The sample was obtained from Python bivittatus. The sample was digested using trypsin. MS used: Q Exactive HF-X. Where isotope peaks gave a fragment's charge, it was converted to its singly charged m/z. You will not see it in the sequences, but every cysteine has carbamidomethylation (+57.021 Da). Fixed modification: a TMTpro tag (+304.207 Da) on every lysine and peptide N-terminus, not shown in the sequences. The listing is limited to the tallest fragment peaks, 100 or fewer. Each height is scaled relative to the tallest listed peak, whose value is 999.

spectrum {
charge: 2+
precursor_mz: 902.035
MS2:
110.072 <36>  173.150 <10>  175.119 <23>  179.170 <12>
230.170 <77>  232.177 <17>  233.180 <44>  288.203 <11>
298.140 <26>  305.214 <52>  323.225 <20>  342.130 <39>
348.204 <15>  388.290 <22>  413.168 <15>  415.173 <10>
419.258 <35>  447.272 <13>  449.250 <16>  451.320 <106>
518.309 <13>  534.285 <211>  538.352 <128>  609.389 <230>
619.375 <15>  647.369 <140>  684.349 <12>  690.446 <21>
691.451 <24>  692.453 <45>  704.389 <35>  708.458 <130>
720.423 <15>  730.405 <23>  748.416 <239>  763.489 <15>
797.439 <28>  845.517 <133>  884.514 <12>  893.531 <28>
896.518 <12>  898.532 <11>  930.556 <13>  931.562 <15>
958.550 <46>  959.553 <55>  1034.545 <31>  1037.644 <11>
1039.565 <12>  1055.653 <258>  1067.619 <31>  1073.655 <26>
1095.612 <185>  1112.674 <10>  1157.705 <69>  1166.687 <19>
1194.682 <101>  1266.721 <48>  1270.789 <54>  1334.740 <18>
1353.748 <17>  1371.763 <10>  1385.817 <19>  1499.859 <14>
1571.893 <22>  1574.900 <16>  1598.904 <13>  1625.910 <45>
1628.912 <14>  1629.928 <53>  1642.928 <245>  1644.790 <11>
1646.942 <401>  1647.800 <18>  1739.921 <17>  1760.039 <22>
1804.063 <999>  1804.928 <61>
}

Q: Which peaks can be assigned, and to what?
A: 110.07 (imm. H) | 305.21 (whole tag) | 348.20 (PLH internal) | 419.26 (b1) | 447.27 (PLHV internal) | 449.25 (TPLH internal) | 451.32 (y1) | 518.31 (PLHVA internal) | 534.29 (b2) | 538.35 (y2) | 609.39 (y3) | 619.38 (a3) | 647.37 (b3) | 690.45 (y4-H2O) | 708.46 (y4) | 720.42 (a4) | 730.41 (b4-H2O) | 748.42 (b4) | 845.52 (y5) | 930.56 (a6) | 931.56 (a6 M+1) | 958.55 (b6) | 959.55 (b6 M+1) | 1037.64 (y7-H2O) | 1055.65 (y7) | 1067.62 (a7) | 1095.61 (b7) | 1166.69 (a8) | 1194.68 (b8) | 1334.74 (b10-H2O)

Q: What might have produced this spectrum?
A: NDITPLHVASK
Probability: 0.99
Other contenders: nothing close

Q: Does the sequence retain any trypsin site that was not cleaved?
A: No, none.

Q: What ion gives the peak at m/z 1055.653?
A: Peak m/z 1055.653 -> y7: the last 7 residues (PLHVASK), charge 1+.